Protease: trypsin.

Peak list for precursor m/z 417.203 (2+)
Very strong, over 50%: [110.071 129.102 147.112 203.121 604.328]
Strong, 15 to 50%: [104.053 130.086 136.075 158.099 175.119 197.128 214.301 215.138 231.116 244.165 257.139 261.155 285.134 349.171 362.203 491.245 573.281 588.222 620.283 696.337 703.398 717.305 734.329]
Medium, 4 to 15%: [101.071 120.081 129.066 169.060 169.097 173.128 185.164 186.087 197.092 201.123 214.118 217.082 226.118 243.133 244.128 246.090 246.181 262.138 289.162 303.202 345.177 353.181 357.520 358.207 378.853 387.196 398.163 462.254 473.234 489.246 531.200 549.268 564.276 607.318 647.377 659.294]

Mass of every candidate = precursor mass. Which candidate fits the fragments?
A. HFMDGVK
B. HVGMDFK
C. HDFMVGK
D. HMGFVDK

A
Per candidate, the matched b and y ions number 8 for A, 2 for B, 4 for C and 3 for D.

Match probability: 0.98
Peak assignments:
147.112	y1
246.181	y2
303.202	y3
549.268	y5
696.337	y6
285.134	b2
531.200	b4
588.222	b5
129.102	y1-H2O
130.086	y1-NH3
398.163	b3-H2O
257.139	a2
104.053	M immonium
110.071	H immonium
120.081	F immonium